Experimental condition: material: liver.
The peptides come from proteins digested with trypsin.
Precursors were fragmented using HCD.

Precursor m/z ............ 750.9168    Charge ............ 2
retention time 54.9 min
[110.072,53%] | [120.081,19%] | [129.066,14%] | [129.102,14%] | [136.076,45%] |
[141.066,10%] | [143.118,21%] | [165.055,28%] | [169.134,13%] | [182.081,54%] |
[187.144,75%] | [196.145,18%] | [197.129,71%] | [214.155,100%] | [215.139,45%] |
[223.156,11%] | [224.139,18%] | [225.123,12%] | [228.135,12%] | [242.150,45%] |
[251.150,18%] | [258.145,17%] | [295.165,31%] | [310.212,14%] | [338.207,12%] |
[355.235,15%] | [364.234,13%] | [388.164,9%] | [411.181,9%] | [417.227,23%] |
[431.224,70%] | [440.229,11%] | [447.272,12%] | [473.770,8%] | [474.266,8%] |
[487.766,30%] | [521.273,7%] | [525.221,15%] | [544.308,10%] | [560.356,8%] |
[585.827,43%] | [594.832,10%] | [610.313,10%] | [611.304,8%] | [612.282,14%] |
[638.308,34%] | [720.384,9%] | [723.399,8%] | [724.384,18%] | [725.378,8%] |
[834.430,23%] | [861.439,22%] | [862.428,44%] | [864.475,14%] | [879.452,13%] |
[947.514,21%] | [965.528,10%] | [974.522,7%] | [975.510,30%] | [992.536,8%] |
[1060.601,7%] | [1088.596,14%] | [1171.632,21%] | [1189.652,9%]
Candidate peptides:
1) QLLNC(+57.02)LHIITLY (99%)
Modifications: carbamidomethylation on C5
Elemental formula: C69H113N17O18S
Theoretical neutral mass: 1499.8170 Da
Mass error: +1.3 ppm
Intensity explained: 68%
Bonds covered: 6 of 11
Cleavage: one end was not made by the enzyme
Stretches of unproven order: Q1-L2, N4-H7, I9-T10
Fragment ions:
- y1, 182.08
- y2, 295.17
- b2, 242.15
- b3, 355.24
- b7, 879.45
- b7++, 440.23
- b8, 992.54
- b2-H2O, 224.14
- b2-NH3, 225.12
- b3-NH3, 338.21
- b5-H2O, 611.30
- b5-NH3, 612.28
- b6-H2O, 724.38
- b7-H2O, 861.44
- b7-NH3, 862.43
- b7-H2O++, 431.22
- b8-H2O, 974.52
- b8-NH3, 975.51
- b8-H2O++, 487.77
- b9-NH3, 1088.60
- b9-H2O++, 544.31
- b10-H2O++, 594.83
- a2, 214.16
- internal IT-CO, 187.14
- internal IT-H2O, 197.13
- internal IT, 215.14
- internal LH-CO, 223.16
- internal LN, 228.14
- internal LH, 251.15
- internal LHI, 364.23
- internal LNC(+57.02), 388.16
- internal C(+57.02)LH, 411.18
- internal NC(+57.02)LH, 525.22
- H immonium, 110.07
- Y immonium, 136.08